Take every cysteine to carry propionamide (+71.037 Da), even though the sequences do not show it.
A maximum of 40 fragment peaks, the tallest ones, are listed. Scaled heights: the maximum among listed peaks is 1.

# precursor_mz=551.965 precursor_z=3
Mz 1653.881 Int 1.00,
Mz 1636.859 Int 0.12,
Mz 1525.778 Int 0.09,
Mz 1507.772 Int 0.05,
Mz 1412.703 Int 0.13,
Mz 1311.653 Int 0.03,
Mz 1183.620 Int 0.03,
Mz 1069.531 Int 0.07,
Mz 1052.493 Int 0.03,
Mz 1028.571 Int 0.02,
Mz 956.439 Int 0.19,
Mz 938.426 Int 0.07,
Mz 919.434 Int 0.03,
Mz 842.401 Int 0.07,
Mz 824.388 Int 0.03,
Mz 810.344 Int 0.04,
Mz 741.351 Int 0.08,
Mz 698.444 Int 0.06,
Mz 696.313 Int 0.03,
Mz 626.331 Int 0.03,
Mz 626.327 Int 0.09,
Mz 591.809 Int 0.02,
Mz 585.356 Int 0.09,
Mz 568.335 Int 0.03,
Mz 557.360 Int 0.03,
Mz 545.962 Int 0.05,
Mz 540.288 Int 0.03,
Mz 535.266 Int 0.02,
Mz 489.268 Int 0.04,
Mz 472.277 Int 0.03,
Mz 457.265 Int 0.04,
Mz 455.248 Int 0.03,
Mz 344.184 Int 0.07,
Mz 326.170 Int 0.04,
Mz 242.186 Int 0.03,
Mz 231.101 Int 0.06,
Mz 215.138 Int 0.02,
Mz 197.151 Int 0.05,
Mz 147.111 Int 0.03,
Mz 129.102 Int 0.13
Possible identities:
1) KLTEIINTDHENVK (confidence 99%)
Modifications: none
Elemental formula: C71H120N20O25
Calculated monoisotopic mass: 1652.8733 Da
Share of listed intensity explained: 86%
Precursor neutral mass: 1652.873 Da
Order taken from the database: E11-V13
Fragment matches: y1 (147.11), y4 (489.27), y5 (626.33), y6 (741.35), y7 (842.40), y8 (956.44), y9 (1069.53), y9^2 (535.27), y10^2 (591.81), y11 (1311.65), y12 (1412.70), y13 (1525.78), b2 (242.19), b4 (472.28), b5 (585.36), b6 (698.44), b8^2 (457.27), b9 (1028.57), b13 (1507.77), y1-H2O (129.10), y7-H2O (824.39), y8-H2O (938.43), y9-NH3 (1052.49), b4-NH3 (455.25), b5-NH3 (568.34), parent-H2O^3 (545.96), parent (1653.88), internal LT (215.14), internal LTE-H2O (326.17), internal LTE (344.18)

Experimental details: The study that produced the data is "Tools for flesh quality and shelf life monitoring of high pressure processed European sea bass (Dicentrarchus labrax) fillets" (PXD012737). The sample was sourced from Dicentrarchus labrax. Conditions of this sample: run type: pooled QC. enzyme=trypsin. Instrument of acquisition: TripleTOF 5600.